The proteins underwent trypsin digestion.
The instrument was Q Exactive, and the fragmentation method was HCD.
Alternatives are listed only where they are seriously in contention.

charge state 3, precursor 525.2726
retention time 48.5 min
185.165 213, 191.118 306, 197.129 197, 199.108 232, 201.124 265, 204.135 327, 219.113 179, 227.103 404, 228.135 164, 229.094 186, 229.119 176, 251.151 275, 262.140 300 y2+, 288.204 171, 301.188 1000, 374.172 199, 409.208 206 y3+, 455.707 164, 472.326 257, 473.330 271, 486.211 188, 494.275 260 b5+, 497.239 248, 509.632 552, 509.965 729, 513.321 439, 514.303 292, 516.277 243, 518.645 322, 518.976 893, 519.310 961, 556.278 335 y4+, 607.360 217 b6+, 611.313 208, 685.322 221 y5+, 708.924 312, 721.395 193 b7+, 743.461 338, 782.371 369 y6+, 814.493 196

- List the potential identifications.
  {"SVLHGINAPEFFDK": "secure, 99%"}

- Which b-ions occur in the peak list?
  b5, b6 and b7.

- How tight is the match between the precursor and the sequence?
  The theoretical value, m/z 525.2718, yields a relative error of +1.5 ppm.

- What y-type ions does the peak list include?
  y2, y3, y4, y5 and y6.

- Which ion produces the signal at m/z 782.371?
  The signal at m/z 782.371 corresponds to y6+, namely the last 6 residues (PEFFDK), charge 1+.